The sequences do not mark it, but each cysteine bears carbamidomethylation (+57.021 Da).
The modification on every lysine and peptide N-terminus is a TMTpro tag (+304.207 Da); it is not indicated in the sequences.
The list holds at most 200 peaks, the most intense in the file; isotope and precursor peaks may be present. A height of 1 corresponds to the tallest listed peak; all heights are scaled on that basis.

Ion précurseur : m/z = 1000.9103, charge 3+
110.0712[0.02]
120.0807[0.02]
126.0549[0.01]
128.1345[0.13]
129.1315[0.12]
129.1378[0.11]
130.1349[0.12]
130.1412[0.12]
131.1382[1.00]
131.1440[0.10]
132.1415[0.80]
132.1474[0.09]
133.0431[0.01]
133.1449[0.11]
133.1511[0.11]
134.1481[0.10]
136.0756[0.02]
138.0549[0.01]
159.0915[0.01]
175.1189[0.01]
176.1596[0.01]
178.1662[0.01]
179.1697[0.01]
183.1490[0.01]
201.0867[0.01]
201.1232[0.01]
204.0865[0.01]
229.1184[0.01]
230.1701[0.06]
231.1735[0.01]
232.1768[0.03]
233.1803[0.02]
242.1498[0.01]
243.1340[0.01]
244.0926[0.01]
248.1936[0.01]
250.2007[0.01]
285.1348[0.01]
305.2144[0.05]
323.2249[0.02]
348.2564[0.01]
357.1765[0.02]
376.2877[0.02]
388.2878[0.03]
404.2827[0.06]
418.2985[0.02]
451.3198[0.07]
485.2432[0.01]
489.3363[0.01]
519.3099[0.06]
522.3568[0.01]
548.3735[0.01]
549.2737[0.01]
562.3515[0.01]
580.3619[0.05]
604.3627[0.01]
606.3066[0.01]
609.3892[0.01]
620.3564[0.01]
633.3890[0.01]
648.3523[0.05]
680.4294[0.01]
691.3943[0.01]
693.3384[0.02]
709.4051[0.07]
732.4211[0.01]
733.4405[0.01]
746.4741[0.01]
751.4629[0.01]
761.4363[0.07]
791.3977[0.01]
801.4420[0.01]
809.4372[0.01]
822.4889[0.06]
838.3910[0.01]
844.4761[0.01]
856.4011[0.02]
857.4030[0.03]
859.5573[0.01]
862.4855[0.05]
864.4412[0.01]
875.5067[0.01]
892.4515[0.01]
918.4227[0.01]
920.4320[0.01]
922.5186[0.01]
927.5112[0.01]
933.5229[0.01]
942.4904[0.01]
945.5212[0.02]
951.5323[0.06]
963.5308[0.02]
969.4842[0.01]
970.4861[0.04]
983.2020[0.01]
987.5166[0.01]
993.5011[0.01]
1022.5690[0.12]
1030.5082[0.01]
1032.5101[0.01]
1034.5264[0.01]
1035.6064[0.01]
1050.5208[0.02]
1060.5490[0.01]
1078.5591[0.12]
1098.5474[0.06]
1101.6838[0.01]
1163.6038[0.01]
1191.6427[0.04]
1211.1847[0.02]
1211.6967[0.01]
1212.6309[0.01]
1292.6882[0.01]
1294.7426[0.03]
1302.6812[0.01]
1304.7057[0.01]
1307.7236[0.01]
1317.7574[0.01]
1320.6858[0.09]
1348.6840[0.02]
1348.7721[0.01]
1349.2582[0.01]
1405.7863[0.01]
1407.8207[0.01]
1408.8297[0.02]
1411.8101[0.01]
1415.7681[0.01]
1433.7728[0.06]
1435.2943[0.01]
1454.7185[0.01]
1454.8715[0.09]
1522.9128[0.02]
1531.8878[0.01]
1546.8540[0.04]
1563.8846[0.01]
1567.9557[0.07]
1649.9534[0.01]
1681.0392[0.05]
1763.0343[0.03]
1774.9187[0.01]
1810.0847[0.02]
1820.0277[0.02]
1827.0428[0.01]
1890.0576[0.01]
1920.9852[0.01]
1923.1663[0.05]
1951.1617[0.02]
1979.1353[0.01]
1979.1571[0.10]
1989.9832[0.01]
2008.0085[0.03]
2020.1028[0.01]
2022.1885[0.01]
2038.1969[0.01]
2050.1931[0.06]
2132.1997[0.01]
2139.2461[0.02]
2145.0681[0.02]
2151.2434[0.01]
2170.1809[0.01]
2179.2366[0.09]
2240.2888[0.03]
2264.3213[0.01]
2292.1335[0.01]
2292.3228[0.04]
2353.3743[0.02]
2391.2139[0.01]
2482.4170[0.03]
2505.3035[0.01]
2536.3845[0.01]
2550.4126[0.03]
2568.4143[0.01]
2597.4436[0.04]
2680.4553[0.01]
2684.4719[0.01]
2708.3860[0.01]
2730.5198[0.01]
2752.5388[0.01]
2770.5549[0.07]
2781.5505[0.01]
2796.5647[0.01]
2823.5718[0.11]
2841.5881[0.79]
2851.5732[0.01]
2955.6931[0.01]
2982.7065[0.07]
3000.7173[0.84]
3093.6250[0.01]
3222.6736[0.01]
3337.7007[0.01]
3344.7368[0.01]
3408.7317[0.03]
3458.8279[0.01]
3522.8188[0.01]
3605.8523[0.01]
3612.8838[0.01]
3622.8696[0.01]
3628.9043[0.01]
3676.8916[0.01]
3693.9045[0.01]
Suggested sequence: VDELTTDLEILKAEIEEK (0.99)
Mods: only the fixed ones | Calculated mass: 2999.7100 Da | Precursor error: -0.3 ppm | Intensity explained: 70% | Bond coverage: 17 of 17
Peak identities: reporter = 131.14, prec = 3000.72, reporter = 132.14, reporter = 128.13, reporter = 129.13, y6 = 1022.57, reporter = 130.13, reporter = 130.14, b7 = 1078.56, reporter = 129.14, reporter = 133.15, reporter = 133.14, b12 = 1979.16, reporter = 134.15, reporter = 131.14, b9 = 1320.69, reporter = 132.15, y7 = 1454.87, b14 = 2179.24, y1 = 451.32, y8 = 1567.96, b4 = 761.44, y3 = 709.41, y5 = 951.53, y4 = 822.49, b2 = 519.31, b10 = 1433.77, b13 = 2050.19, b1 = 404.28, y11 = 1923.17, b3 = 648.35, tag ion = 305.21, y9 = 1681.04, y2 = 580.36, b5 = 862.49, b15 = 2292.32, b8 = 1191.64, y17 = 2597.44, b11 = 1546.85, y16 = 2482.42, b17 = 2550.41, y14 = 2240.29, b16^2 = 1211.18, y15 = 2353.37, y10 = 1810.08, a12 = 1951.16, b6 = 963.53, y13 = 2139.25, a1 = 376.29, b6-18 = 945.52, b16^2 isotope = 1211.70, y12 = 2038.20, b7-18 = 1060.55, a4 = 733.44, a9 = 1292.69, a14 = 2151.24, internal LKAE = 746.47, b5-18 = 844.48, y5-18 = 933.52, y3-18 = 691.39, a3 = 620.36, b9-18 = 1302.68, a15 = 2264.32, internal KAE = 633.39, b10-18 = 1415.77, y2-18 = 562.35, a13 = 2022.19

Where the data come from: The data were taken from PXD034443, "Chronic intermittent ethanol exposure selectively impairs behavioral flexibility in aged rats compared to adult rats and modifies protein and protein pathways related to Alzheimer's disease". The sample is from Rattus norvegicus. Recorded for this sample: material: hippocampus; time: aged (70 weeks old at start); tmt mix: ethanol gavage and water gavage rats; fraction: 22. Cleavage enzyme: trypsin. Instrument: Q Exactive HF.